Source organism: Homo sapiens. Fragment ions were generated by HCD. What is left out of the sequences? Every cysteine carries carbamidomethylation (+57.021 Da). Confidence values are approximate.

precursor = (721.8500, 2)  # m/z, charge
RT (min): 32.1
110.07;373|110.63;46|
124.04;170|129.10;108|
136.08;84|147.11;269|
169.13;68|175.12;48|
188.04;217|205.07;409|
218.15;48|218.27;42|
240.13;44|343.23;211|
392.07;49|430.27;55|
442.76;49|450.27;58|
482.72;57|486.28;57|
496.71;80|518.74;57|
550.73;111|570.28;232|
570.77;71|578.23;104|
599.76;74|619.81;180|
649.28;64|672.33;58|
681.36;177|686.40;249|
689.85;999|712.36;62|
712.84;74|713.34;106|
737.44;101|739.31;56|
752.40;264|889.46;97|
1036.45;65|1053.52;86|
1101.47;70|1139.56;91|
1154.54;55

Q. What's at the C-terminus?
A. Lysine (K)

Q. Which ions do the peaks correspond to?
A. 147.11 y1 +K, 343.23 y3 +PV, 430.27 y4 +S, 681.36 y6 +HN, 752.40 y7 +A, 889.46 y8 +H, 1139.56 y10 +SY, 570.28 y10(2+), 619.81 y11(2+) +V, 205.07 b2 +GM(+15.99), 550.73 b10(2+), 129.10 y1-18, 240.13 b3-64, 1036.45 b10-64, 689.85 prec-64(2+), 712.84 prec-18(2+), 713.34 prec-17(2+), 110.07 imm(H), 136.08 imm(Y)

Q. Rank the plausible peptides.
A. GM(+15.99)VSYHAHNSPVK, high, 90%

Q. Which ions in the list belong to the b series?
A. b2 and b10.